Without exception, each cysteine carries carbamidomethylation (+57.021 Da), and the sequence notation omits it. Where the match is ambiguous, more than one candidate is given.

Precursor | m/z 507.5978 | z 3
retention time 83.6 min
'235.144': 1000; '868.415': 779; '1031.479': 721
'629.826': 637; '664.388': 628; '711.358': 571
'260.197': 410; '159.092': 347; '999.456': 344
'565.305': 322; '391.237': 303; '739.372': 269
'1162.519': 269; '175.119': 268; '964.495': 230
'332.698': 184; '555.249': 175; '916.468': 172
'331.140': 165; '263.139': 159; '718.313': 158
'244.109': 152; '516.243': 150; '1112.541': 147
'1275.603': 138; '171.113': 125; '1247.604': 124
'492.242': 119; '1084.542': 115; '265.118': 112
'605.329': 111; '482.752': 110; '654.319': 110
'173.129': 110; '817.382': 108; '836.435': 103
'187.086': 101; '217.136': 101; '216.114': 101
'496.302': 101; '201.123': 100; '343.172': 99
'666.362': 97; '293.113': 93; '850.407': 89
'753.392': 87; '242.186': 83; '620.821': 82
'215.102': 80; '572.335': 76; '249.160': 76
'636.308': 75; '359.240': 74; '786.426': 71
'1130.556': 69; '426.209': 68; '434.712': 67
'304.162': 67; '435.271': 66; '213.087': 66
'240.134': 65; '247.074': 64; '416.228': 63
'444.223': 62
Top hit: VYEGRPDVVDMLK, likely, 75%; else VYEGRPDVDVMLK, unlikely, 20%
Two adjacent residues could be the other way round.
Assignments (best match):
260.197 y2
391.237 y3
605.329 y5
565.305 y10++
629.826 y11++
711.358 y12++
263.139 b2
817.382 b7
1130.556 b10
242.186 y2-H2O
620.821 y11-H2O++
343.172 b6-NH3++
1112.541 b10-H2O
235.144 a2
426.209 int GRPD

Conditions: Organisms in this study: Alteromonas macleodii and Ruegeria pomeroyi DSS-3. Recorded for this sample: strain: DSS-3; material: cells; medium: glucose + acetate. The proteins had been digested by trypsin. The data come from Orbitrap Fusion.